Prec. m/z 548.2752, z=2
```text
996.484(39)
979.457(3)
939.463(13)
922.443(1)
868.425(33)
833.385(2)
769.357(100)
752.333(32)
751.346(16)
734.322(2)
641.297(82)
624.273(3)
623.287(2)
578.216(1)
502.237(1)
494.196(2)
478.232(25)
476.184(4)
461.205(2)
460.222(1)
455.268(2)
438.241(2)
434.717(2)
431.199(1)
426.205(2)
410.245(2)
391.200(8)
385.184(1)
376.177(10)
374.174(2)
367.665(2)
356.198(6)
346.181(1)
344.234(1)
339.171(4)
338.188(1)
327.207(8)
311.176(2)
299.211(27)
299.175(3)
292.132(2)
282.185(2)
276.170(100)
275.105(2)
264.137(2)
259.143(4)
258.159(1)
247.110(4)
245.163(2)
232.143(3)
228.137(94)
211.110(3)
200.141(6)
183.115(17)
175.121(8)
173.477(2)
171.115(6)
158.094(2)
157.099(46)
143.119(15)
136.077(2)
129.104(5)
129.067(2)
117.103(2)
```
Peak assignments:
ion	m/z
y1 +R	175.121
y2 +T	276.170
y3 +D	391.200
y4 +S	478.232
y5 +Y	641.297
y6 +Q	769.357
y6 2+	385.184
y7 +V	868.425
y7 2+	434.717
y8 +A	939.463
y9 +G	996.484
b2 +VG	157.099
b3 +A	228.137
b4 +V	327.207
b5 +Q	455.268
y1-NH3	158.094
y2-H2O	258.159
y2-NH3	259.143
y3-NH3	374.174
y4-H2O	460.222
y4-NH3	461.205
y5-H2O	623.287
y5-NH3	624.273
y6-H2O	751.346
y6-NH3	752.333
y6-H2O 2+	376.177
y7-NH3 2+	426.205
y8-NH3	922.443
y9-NH3	979.457
b5-NH3	438.241
a2	129.104
a3	200.141
a4	299.211
int. GA	129.067
int. AV-CO	143.119
int. AV	171.115
int. QY-CO	264.137
int. QY	292.132
int. AVQ	299.175
int. GAVQ	356.198
int. QYSD	494.196
Imm-Y	136.077
Suggested sequence: VGAVQYSDTR 0.99
Molecular formula: C46H74N14O17
Precursor error: +0.2 ppm
Matched intensity: 92%
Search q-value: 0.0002

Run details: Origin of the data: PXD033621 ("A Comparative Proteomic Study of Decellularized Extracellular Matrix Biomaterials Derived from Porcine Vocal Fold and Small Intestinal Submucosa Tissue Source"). The sample is from Sus scrofa. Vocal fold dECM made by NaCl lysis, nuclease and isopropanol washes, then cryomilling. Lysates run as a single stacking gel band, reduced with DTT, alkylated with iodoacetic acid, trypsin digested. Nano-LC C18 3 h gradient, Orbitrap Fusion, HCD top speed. Sample conditions: material: small intestinal submucosa; treatment: decellularized (commercial). The digesting enzyme was trypsin. What were the spectra measured on? Orbitrap Fusion.